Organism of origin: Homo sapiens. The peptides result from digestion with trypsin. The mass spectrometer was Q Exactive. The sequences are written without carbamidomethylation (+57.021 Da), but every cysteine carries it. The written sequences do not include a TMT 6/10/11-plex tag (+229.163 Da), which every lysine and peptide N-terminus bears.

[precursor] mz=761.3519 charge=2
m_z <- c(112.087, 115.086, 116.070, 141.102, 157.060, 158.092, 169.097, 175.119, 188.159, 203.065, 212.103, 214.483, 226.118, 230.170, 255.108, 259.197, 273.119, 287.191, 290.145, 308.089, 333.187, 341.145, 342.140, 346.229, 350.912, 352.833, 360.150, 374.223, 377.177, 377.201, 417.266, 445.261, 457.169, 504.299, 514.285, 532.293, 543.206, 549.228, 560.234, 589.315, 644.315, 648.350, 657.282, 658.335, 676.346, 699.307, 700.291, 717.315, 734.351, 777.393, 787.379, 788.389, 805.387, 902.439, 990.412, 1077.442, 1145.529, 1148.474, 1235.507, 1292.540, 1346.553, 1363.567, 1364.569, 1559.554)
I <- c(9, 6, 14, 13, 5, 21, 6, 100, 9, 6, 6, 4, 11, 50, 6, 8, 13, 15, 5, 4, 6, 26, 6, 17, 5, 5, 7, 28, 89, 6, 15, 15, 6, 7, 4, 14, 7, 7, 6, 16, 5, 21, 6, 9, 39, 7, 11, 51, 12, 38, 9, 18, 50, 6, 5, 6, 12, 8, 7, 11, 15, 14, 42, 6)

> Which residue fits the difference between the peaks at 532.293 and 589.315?
The peaks are 57.022 apart, matching glycine (G) with residue mass 57.021.

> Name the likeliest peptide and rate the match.
1) GSASGSEPAGDSDR	secure

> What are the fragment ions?
175.12 y1, 290.15 y2, 377.18 y3, 549.23 y5, 717.32 y7, 990.41 y10, 1077.44 y11, 1148.47 y12, 1235.51 y13, 287.19 b1, 374.22 b2, 445.26 b3, 532.29 b4, 589.32 b5, 676.35 b6, 805.39 b7, 902.44 b8, 1145.53 b11, 158.09 y1-NH3, 273.12 y2-NH3, 360.15 y3-NH3, 699.31 y7-H2O, 700.29 y7-NH3, 514.29 b4-H2O, 658.34 b6-H2O, 787.38 b7-H2O, 259.20 a1, 346.23 a2, 417.27 a3, 504.30 a4, 648.35 a6, 777.39 a7, 141.10 internal PA-CO, 169.10 internal PA, 203.07 internal DS, 226.12 internal PAG, 341.15 internal PAGD, 543.21 internal PAGDSD, 112.09 immonium R-NH3, 230.17 tag ion

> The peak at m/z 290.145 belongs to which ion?
m/z 290.145 is labelled y2, which refers to the last 2 residues (DR), charge 1+.

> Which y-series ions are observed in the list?
y1, y2, y3, y5, y7, y10, y11, y12 and y13.

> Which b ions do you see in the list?
b1, b2, b3, b4, b5, b6, b7, b8 and b11.